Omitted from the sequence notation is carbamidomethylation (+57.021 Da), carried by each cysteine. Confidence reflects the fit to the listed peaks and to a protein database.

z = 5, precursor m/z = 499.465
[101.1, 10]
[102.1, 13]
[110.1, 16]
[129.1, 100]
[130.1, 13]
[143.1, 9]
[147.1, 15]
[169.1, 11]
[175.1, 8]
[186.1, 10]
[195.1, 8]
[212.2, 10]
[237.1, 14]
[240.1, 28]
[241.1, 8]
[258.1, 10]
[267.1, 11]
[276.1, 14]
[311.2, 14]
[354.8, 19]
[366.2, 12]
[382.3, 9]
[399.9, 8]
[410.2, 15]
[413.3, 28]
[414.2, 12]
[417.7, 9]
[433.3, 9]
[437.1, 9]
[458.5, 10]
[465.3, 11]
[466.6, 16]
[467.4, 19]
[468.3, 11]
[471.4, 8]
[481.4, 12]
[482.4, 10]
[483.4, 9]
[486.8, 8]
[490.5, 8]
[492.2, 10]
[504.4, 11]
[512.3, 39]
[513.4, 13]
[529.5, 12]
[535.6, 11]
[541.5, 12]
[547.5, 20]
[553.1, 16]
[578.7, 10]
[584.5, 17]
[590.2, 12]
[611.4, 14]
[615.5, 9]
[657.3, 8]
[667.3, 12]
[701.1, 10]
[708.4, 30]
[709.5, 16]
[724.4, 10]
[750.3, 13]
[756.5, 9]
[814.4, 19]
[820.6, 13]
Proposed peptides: {"EQAVKTESKKPQSSEQPVVHEK": "very strong"}
Cleavages seen: 8 of 21 | Protein match: Calpastatin (Cast, P51125) | Organism: Mus musculus
Ions assigned:
[101.1, 10] <unknown>
[102.1, 13] <a1>
[110.1, 16] <H immonium>
[129.1, 100] <y1-H2O>
[130.1, 13] <unknown>
[143.1, 9] <unknown>
[147.1, 15] <y1>
[169.1, 11] <unknown>
[175.1, 8] <unknown>
[186.1, 10] <unknown>
[195.1, 8] <unknown>
[212.2, 10] <unknown>
[237.1, 14] <unknown>
[240.1, 28] <b2-H2O>
[241.1, 8] <unknown>
[258.1, 10] <b2>
[267.1, 11] <unknown>
[276.1, 14] <y2>
[311.2, 14] <b3-H2O>
[354.8, 19] <unknown>
[366.2, 12] <unknown>
[382.3, 9] <unknown>
[399.9, 8] <unknown>
[410.2, 15] <b4-H2O>
[413.3, 28] <y3>
[414.2, 12] <unknown>
[417.7, 9] <unknown>
[433.3, 9] <unknown>
[437.1, 9] <unknown>
[458.5, 10] <unknown>
[465.3, 11] <unknown>
[466.6, 16] <unknown>
[467.4, 19] <unknown>
[468.3, 11] <unknown>
[471.4, 8] <unknown>
[481.4, 12] <unknown>
[482.4, 10] <unknown>
[483.4, 9] <unknown>
[486.8, 8] <unknown>
[490.5, 8] <unknown>
[492.2, 10] <unknown>
[504.4, 11] <unknown>
[512.3, 39] <y4>
[513.4, 13] <y4 isotope>
[529.5, 12] <unknown>
[535.6, 11] <unknown>
[541.5, 12] <unknown>
[547.5, 20] <unknown>
[553.1, 16] <unknown>
[578.7, 10] <unknown>
[584.5, 17] <unknown>
[590.2, 12] <unknown>
[611.4, 14] <y5>
[615.5, 9] <unknown>
[657.3, 8] <b6>
[667.3, 12] <unknown>
[701.1, 10] <unknown>
[708.4, 30] <y6>
[709.5, 16] <y6 isotope>
[724.4, 10] <unknown>
[750.3, 13] <unknown>
[756.5, 9] <unknown>
[814.4, 19] <unknown>
[820.6, 13] <unknown>

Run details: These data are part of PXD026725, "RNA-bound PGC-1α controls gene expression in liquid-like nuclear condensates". The sample derives from Mus musculus. The digestion used trypsin. Expect fragment mass errors of up to 0.5 m/z.